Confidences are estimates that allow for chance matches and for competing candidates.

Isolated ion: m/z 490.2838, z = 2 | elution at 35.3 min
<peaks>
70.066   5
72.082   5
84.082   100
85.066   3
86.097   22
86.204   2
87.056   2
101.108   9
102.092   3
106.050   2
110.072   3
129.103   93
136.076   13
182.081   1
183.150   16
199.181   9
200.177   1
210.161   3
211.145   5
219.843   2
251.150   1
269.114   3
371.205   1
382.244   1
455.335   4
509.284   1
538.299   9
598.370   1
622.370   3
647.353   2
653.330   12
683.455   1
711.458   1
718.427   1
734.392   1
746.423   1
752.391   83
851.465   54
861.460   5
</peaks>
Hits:
1. KVVDRIYS - secure, 99%
Calculated monoisotopic mass: 978.5498 Da; Precursor mass error: +3.3 ppm; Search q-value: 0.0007; Taxon: Homo sapiens; Order taken from the database: none
Ion assignments:
<peaks>
70.066   5 <unassigned>
72.082   5 <imm(V)>
84.082   100 <imm(K-NH3)>
85.066   3 <unassigned>
86.097   22 <imm(L/I)>
86.204   2 <unassigned>
87.056   2 <unassigned>
101.108   9 <a1>
102.092   3 <unassigned>
106.050   2 <y1>
110.072   3 <unassigned>
129.103   93 <unassigned>
136.076   13 <imm(Y)>
182.081   1 <unassigned>
183.150   16 <unassigned>
199.181   9 <unassigned>
200.177   1 <a2>
210.161   3 <b2-H2O>
211.145   5 <b2-NH3>
219.843   2 <unassigned>
251.150   1 <unassigned>
269.114   3 <y2>
371.205   1 <internal-VDR>
382.244   1 <unassigned>
455.335   4 <unassigned>
509.284   1 <unassigned>
538.299   9 <y4>
598.370   1 <b5>
622.370   3 <unassigned>
647.353   2 <unassigned>
653.330   12 <y5>
683.455   1 <a6>
711.458   1 <b6>
718.427   1 <unassigned>
734.392   1 <y6-H2O>
746.423   1 <unassigned>
752.391   83 <y6>
851.465   54 <y7>
861.460   5 <unassigned>
</peaks>

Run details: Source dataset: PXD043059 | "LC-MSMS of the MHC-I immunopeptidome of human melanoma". The biological material was derived from Homo sapiens. Sample conditions: extract: MHC class I immunoprecipitated peptides. No enzymatic digestion preceded the measurement of these peptides. Which instrument? orbitrap.